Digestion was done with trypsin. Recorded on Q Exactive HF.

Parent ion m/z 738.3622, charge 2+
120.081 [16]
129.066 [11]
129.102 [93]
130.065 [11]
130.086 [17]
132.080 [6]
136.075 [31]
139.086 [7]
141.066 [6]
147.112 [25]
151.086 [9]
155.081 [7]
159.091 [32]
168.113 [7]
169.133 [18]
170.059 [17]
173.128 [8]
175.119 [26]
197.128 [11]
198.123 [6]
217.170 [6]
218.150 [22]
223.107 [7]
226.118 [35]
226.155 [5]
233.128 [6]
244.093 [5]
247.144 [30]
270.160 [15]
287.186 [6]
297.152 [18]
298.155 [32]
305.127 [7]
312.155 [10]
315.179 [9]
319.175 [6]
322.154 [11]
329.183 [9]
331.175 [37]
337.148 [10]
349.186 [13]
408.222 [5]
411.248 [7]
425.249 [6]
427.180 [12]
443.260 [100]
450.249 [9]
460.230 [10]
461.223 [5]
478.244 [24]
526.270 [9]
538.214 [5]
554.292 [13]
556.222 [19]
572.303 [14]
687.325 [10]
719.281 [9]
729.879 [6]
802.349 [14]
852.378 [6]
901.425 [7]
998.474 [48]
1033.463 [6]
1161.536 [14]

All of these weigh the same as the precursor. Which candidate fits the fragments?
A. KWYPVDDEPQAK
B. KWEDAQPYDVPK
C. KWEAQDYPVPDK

KWYPVDDEPQAK, choice A.

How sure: 99%
Matched peaks:
- 129.102: y1-H2O
- 130.086: y1-NH3
- 136.075: imm. Y
- 147.112: y1
- 159.091: imm. W
- 169.133: internal-PV-CO
- 197.128: internal-PV
- 198.123: internal-PQ-CO
- 218.150: y2
- 226.118: internal-PQ
- 287.186: a2
- 297.152: internal-PQA
- 298.155: b2-NH3
- 312.155: internal-PVD
- 315.179: b2
- 329.183: y3-NH3
- 425.249: y4-H2O
- 427.180: internal-PVDD
- 443.260: y4
- 450.249: a3
- 460.230: b3-H2O
- 461.223: b3-NH3
- 478.244: b3
- 554.292: y5-H2O
- 556.222: internal-PVDDE
- 572.303: y5
- 687.325: y6
- 802.349: y7
- 901.425: y8
- 998.474: y9
- 1033.463: b8
- 1161.536: y10